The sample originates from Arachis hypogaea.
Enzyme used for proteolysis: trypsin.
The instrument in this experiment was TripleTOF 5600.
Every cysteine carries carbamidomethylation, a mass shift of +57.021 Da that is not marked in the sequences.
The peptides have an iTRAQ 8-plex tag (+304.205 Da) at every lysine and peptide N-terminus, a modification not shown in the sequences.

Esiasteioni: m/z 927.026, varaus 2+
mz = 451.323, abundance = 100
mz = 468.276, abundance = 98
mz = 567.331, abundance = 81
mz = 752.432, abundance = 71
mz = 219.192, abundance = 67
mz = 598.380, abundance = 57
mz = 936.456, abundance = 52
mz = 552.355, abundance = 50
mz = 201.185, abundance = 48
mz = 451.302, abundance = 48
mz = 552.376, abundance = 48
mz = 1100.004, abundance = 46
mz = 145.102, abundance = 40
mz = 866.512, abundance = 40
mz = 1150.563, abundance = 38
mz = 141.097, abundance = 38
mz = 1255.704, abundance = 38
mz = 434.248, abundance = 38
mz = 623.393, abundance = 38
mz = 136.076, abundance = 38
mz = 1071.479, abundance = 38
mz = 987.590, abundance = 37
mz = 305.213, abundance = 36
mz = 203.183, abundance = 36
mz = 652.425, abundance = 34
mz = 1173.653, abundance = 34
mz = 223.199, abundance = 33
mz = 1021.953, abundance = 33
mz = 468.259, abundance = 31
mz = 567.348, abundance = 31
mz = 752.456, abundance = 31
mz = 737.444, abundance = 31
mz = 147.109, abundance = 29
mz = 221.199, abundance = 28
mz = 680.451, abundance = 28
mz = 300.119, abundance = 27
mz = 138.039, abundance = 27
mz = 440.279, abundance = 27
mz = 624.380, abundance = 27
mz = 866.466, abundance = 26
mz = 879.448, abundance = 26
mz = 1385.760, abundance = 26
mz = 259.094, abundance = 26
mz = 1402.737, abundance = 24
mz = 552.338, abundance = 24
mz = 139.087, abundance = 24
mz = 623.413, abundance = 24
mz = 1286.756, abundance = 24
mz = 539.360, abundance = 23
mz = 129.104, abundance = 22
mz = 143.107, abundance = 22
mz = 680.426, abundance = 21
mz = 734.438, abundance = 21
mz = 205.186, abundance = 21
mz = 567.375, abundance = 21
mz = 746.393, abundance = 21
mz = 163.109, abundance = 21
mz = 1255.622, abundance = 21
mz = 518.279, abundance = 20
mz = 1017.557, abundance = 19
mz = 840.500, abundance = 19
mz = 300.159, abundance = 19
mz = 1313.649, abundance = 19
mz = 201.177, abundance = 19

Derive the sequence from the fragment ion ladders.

With a charge of 2+, the precursor at m/z 927.026 amounts to 1852.037 Da as a neutral molecule.

y series, reading in from the C-terminus, initial value water plus a proton (19.018):
y1 451.323: +432.305 = K(+304.21)
y2 598.380: +147.057 = F
y4 840.500: +242.120 = a mass that would fit E + L/I, or N + Q
Delta mass, final y ion to intact peptide (MH+): 1012.54 = residues left unassigned

Start at 1.007 (a proton) and follow the b series from the N-terminus:
b1 468.276: +467.269 = Y with the terminal +304.21
b2 567.348: +99.072 = V
b3 680.426: +113.078 = L/I
b4 737.444: +57.018 = G
b? 1402.737: +665.293 = residues left unassigned
From the end of the b ladder to the whole peptide (MH+, less water): 432.30 = K(+304.21)

The complement of y 840.500 lies 276.11 from b 737.444: a mass that would fit E + F

Sequence with mass gaps: YVLG{276.11}{242.120}FK. L stands for leucine or isoleucine, which have the same mass.

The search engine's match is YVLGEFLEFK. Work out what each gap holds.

EF weighs 276.111, for the gap of 276.11.
LE weighs 242.127, for the gap of 242.120.
Calculated mass 1852.060 Da; observed 1852.037 Da.

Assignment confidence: high
Labelled peaks: 136.076 -> imm. Y | 305.213 -> cleaved tag | 440.279 -> a1 | 451.323 -> y1 | 468.276 -> b1 | 539.360 -> a2 | 567.348 -> b2 | 598.380 -> y2 | 652.425 -> a3 | 680.426 -> b3 | 737.444 -> b4 | 840.500 -> y4 | 987.590 -> y5 | 1173.653 -> y7 | 1255.704 -> b8 | 1402.737 -> b9